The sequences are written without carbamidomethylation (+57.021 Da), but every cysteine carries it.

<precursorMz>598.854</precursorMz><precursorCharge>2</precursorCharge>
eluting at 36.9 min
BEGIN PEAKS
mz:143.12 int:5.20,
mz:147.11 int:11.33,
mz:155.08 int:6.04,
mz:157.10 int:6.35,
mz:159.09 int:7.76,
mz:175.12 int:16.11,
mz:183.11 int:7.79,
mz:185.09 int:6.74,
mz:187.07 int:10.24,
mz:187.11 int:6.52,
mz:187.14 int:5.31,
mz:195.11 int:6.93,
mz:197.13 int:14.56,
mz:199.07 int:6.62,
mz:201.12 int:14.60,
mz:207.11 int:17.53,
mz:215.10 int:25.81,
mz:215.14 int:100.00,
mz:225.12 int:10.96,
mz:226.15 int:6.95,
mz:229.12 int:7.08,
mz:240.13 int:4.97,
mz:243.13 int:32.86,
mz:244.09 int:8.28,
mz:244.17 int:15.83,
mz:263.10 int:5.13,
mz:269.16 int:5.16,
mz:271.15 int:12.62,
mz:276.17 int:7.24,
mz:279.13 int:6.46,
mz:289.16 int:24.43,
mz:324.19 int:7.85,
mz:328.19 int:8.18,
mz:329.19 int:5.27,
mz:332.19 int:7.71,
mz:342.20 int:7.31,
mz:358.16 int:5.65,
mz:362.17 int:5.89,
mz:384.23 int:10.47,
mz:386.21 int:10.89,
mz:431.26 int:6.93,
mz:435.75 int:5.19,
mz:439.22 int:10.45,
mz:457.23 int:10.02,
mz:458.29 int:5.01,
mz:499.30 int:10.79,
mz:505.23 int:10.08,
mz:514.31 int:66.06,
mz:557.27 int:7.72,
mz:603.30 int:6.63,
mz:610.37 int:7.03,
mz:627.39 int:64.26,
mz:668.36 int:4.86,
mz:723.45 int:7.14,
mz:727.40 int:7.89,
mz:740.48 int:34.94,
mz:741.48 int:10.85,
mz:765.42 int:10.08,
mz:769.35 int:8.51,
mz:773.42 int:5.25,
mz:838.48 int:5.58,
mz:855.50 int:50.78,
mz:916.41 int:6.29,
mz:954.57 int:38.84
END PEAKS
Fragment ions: 147.11 y1; 244.17 y2; 514.31 y5; 627.39 y6; 740.48 y7; 855.50 y8; 954.57 y9; 243.13 b2; 342.20 b3; 457.23 b4; 226.15 y2-H2O; 610.37 y6-NH3; 723.45 y7-NH3; 838.48 y8-NH3; 225.12 b2-H2O; 324.19 b3-H2O; 439.22 b4-H2O; 215.14 a2; 187.11 int. VD-CO; 201.12 int. DI-CO; 215.10 int. VD; 229.12 int. DI; 271.15 int. GGR; 328.19 int. IVD; 384.23 int. LGGR
ID: EIVDILGGRPK
Probability: 99%
Molecular formula: C53H93N15O16 | Monoisotopic mass: 1195.6925 Da | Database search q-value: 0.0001 | Protein match: ATP-dependent 6-phosphofructokinase (MMYC01_206526, A0A175VSN8) | Precursor neutral mass: 1195.693 Da

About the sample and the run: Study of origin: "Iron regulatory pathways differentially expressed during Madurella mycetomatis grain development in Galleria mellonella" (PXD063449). Organism: Madurella mycetomatis. The sample: strain: MM55; material: mycelia; treatment: iron limitation; time: 7 days; medium: iron-deplete yeast nitrogen base with glucose and glutamine, pH 6.5; extract: SDS lysate, FASP tryptic digest. Proteins were proteolysed with trypsin. Setup: Q Exactive, HCD.